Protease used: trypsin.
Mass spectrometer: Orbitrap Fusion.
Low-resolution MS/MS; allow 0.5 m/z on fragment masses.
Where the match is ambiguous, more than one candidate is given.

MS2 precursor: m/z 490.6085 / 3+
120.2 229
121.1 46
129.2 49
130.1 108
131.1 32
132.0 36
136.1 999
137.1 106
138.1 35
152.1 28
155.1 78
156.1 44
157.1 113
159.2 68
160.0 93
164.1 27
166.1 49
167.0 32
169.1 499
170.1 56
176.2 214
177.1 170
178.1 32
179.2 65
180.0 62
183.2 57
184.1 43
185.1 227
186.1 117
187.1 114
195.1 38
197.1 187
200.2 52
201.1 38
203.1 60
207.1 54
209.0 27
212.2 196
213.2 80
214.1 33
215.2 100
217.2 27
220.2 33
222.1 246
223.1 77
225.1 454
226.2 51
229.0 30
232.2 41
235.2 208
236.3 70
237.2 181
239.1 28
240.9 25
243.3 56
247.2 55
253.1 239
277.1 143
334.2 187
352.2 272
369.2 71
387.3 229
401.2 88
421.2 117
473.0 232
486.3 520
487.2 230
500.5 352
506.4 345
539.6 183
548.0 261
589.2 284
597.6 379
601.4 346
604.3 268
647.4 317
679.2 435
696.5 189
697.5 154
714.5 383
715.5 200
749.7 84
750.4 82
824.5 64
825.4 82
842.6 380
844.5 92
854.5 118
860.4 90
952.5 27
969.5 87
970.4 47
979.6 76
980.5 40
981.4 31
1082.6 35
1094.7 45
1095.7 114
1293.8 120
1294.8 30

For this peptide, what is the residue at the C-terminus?
Residue: arginine (R).

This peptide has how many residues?
Residue count: 12.

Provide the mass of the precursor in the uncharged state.
From (m/z − 1.00728) × 3 we get 1468.804 Da.

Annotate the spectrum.
136.1: imm Y
157.1: y1-H2O
277.1: b2
387.3: y3
486.3: y4
487.2: y4 isotope
548.0: y9++
597.6: y10++
601.4: y5
679.2: y11++
696.5: y6-H2O
714.5: y6
715.5: y6 isotope
824.5: y7-H2O
842.6: y7
979.6: y8
980.5: y8 isotope
1094.7: y9

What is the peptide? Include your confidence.
LYVDHQLDVIVR (99%)

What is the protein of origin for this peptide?
DNA gyrase subunit A (gyrA, P48354), residues 365 to 376.

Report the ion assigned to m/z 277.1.
m/z 277.1, ion b2, the first 2 residues (LY), charge 1+.

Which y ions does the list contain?
y3, y4, y5, y6, y7, y8, y9, y10 and y11.

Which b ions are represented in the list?
b2.